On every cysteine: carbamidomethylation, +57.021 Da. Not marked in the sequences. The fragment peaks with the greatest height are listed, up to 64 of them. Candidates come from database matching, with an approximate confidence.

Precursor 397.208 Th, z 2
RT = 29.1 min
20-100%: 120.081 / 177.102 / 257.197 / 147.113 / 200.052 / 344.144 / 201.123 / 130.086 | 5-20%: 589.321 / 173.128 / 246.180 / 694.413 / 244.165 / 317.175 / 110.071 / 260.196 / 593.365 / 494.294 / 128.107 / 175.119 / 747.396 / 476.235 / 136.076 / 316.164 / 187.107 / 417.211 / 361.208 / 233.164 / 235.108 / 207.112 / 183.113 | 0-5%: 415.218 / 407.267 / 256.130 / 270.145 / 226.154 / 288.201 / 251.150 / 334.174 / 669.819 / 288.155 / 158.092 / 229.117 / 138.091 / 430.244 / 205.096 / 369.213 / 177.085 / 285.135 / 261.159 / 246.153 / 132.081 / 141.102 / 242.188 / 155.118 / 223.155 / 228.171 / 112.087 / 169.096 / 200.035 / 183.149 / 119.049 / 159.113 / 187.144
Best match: GFLDDVK
Confidence: 0.98
Close rivals: none found
Modified residues: none | Calculated monoisotopic mass: 792.4018 Da | Share of listed intensity explained: 44% | Precursor neutral mass: 792.401 Da | Order taken from the database: G1-F2
Ion assignments: 120.08 = imm. F, 177.10 = a2, 147.11 = y1, 344.14 = internal LDD, 130.09 = y1-NH3, 589.32 = y5, 246.18 = y2, 476.24 = y4, 361.21 = y3, 205.10 = b2, 228.17 = y2-H2O

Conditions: The biological material was derived from Apis mellifera. Digestion of the proteins employed trypsin. For these measurements the instrument was Q Exactive.